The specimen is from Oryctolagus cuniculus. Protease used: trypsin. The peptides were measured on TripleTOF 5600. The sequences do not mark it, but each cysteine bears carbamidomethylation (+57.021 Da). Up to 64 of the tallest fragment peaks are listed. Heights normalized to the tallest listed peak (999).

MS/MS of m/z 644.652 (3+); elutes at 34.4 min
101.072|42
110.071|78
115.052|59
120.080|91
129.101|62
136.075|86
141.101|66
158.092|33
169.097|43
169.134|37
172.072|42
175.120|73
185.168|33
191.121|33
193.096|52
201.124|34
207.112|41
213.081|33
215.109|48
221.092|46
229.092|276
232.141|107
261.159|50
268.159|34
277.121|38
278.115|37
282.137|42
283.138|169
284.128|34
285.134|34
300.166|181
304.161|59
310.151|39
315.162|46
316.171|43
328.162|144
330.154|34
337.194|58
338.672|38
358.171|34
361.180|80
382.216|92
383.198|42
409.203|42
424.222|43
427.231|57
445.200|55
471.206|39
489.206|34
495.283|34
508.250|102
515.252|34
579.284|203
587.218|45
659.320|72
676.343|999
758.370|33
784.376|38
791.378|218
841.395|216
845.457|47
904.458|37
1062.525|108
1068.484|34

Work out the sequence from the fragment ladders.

The neutral mass is 1930.934 Da for the 3+ precursor at m/z 644.652.

y ladder, read from the C-terminal end, beginning with water plus a proton (19.018):
y1 175.120: +156.102 = R
y2 232.141: +57.021 = G
y3 361.180: +129.039 = E
y4 508.250: +147.070 = F
y5 579.284: +71.034 = A
y6 676.343: +97.059 = P
y7 791.378: +115.035 = D
y8 904.458: +113.080 = L/I
y10 1062.525: +158.067 = possibly A + S, or G + T
Subtracting the last y ion from MH+: 869.42 = an unread stretch

b-ion ladder, read starting at the N-terminus, from a single proton (1.007):
b(n) 115.052: +114.045 = tentatively N, or G + G
b(n) 229.092: +114.040 = N
b(n) 328.162: +99.070 = V
b(n) 427.231: +99.069 = V

The complement of y 1062.525 lies 443.19 from b 427.231: an unread stretch

Partial sequence: [114.045 Da]NVV[443.19 Da][158.067 Da]LDPAFEGR. I and L are not distinguished.

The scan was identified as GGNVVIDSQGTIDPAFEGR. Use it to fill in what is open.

114.045 Da is GG, whose residues add up to 114.043.
443.19 Da is IDSQ, whose residues add up to 443.202.
158.067 Da is GT, whose residues add up to 158.069.
Peptide mass: 1930.938 Da (calculated).

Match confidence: high
Identified fragments: 175.120 y1, 232.141 y2, 361.180 y3, 508.250 y4, 579.284 y5, 676.343 y6, 338.672 y6²⁺, 791.378 y7, 904.458 y8, 1062.525 y10, 115.052 b2, 229.092 b3, 328.162 b4, 427.231 b5, 158.092 y1-NH3, 659.320 y6-NH3, 310.151 b4-H2O, 300.166 a4, 141.101 internal PA-CO, 169.097 internal PA, 172.072 internal GN, 277.121 internal FE, 101.072 immonium Q, 120.080 immonium F